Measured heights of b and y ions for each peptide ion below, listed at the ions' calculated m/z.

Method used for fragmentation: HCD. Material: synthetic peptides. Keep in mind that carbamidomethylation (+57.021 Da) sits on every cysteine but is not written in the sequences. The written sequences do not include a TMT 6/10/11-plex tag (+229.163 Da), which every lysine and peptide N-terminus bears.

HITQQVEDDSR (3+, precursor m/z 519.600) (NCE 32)
976.433   60 = y8
848.374   370 = y7
837.478   150 = b5
720.316   699 = y6
709.419   380 = b4
621.247   999 = y5
581.361   390 = b3
492.205   340 = y4
480.313   410 = b2
419.243   579 = b5^2
377.178   180 = y3
367.229   629 = b1
355.213   370 = b4^2
291.184   300 = b3^2
262.151   799 = y2
240.660   90 = b2^2
175.119   230 = y1

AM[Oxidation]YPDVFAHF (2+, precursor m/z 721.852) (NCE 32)
1142.498   10 = y9
1140.560   999 = b8
1069.523   539 = b7
995.462   20 = y8
922.454   659 = b6
832.399   70 = y7
823.386   689 = b5
639.313   100 = b9^2
620.319   140 = y5
611.306   260 = b3
521.251   100 = y4
448.243   120 = b2
374.182   220 = y3
303.145   989 = y2
301.207   80 = b1
166.086   10 = y1

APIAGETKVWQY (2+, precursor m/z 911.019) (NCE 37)
1520.831   450 = y11
1310.694   230 = y9
1239.657   190 = y8
1053.593   180 = y6
952.545   150 = y5
869.493   90 = b7
820.482   200 = b11^2
768.445   150 = b6
756.453   210 = b10^2
663.413   360 = b9^2
639.403   90 = b5
613.879   390 = b8^2
582.381   130 = b4
511.344   200 = b3
398.260   100 = b2
301.207   999 = b1

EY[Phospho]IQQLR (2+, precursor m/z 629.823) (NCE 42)
971.444   140 = b5
900.434   100 = y6
843.385   360 = b4
715.327   450 = b3
657.404   80 = y5
602.242   629 = b2
544.320   120 = y4
416.262   150 = y3
359.213   420 = b1
288.203   270 = y2
175.119   999 = y1

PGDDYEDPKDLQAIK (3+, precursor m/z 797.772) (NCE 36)
1370.877   30 = y8
1021.431   619 = b7
1008.520   20 = b14^2
951.978   30 = b13^2
947.022   40 = y12^2
916.567   30 = y6
916.459   30 = b12^2
906.404   50 = b6
889.509   50 = y11^2
852.430   20 = b11^2
801.540   120 = y5
795.888   140 = b10^2
777.362   20 = b5
743.456   30 = y9^2
738.375   30 = b9^2
688.456   50 = y4
685.942   999 = y8^2
637.416   20 = y7^2
614.298   150 = b4
560.397   80 = y3
499.271   160 = b3
489.360   60 = y2
384.244   10 = b2
376.276   160 = y1

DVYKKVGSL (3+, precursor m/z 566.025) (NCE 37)
732.482   260 = y5
676.439   999 = y8^2
626.905   390 = y7^2
607.329   140 = b3
545.373   130 = y6^2
482.797   170 = b4^2
444.266   330 = b2
345.197   819 = b1

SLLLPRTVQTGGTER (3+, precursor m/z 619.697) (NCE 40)
1201.628   20 = y11
1109.724   10 = b8
948.474   290 = y9
847.427   200 = y8
841.986   180 = b14^2
777.464   90 = b13^2
770.944   100 = y14^2
753.507   20 = b5
748.358   260 = y7
726.940   200 = b12^2
714.402   100 = y13^2
698.430   100 = b11^2
669.919   50 = b10^2
657.860   50 = y12^2
656.454   759 = b4
620.300   120 = y6
619.395   160 = b9^2
601.318   150 = y11^2
555.366   70 = b8^2
543.370   999 = b3
519.252   190 = y5
505.832   20 = b7^2
462.231   50 = y4
455.308   100 = b6^2
430.286   539 = b2
405.209   20 = y3
317.202   230 = b1
304.162   50 = y2
175.119   769 = y1

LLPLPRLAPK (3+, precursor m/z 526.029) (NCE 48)
1120.740   50 = y8
1103.750   10 = b8
919.629   10 = b6
910.604   20 = y6
666.475   270 = b4
657.450   90 = y4
617.416   70 = y9^2
560.874   130 = y8^2
553.391   100 = b3
552.379   30 = b8^2
544.366   190 = y3
512.347   10 = y7^2
473.328   849 = y2
460.318   90 = b6^2
456.338   999 = b2
455.805   80 = y6^2
376.276   300 = y1
343.254   809 = b1
237.168   90 = y2^2